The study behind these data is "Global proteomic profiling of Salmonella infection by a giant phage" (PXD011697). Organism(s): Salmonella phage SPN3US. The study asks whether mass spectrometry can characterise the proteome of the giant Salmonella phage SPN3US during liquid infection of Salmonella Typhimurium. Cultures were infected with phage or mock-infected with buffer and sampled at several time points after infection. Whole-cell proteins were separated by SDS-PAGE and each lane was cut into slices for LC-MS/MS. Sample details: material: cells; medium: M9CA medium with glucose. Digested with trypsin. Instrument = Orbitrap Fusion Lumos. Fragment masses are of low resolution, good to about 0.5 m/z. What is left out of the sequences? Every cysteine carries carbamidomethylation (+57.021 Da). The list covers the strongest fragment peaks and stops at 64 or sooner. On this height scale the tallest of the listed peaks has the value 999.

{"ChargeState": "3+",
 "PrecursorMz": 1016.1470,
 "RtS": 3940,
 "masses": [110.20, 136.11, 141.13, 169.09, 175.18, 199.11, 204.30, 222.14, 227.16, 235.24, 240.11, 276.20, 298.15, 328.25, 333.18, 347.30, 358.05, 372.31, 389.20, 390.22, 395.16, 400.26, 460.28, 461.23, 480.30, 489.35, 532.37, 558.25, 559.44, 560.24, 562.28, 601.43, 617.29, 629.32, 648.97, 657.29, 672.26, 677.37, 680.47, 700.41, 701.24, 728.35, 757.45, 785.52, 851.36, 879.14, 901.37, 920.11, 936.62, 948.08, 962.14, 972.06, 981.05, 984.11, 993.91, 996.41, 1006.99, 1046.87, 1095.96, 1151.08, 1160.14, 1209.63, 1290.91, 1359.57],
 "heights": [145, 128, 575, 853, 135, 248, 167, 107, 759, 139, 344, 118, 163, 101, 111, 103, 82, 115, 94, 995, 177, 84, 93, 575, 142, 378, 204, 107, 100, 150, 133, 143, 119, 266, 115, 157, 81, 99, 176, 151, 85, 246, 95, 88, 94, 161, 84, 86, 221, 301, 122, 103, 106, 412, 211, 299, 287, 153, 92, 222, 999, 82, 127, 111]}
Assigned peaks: 333.18 y3 +EGK | 480.30 y4 +F | 617.29 y5 +H | 851.36 y7 +SF | 948.08 y15^2+ | 996.41 y16^2+ +P | 1046.87 y17^2+ +T | 1160.14 y19^2+ +PE | 1209.63 y20^2+ +V | 169.09 b2 +AP | 240.11 b3 +A | 629.32 b6 +PEY | 728.35 b7 +V | 757.45 b14^2+ | 972.06 b17^2+ +DWQ | 1151.08 y19-H2O^2+ | 222.14 b3-H2O | 141.13 a2 | 700.41 b18^3+ or a7 | 110.20 imm(H) | 136.11 imm(Y)
Peptide matches:
1) APAPEYVPETPHHSDWQRPSFHFEGK (0.99)
PTMs: none | Molecular formula: C140H192N38O40 | Calculated mass: 3045.4158 Da | Mass error: +1.1 ppm | Intensity explained: 40% | Bond coverage: 13 of 25 | Measured neutral mass: 3045.419 Da | Stretches of unproven order: A1-P2, P4-Y6, P8-E9, H12-S14, D15-Q17, R18-P19, S20-F21, E24-K26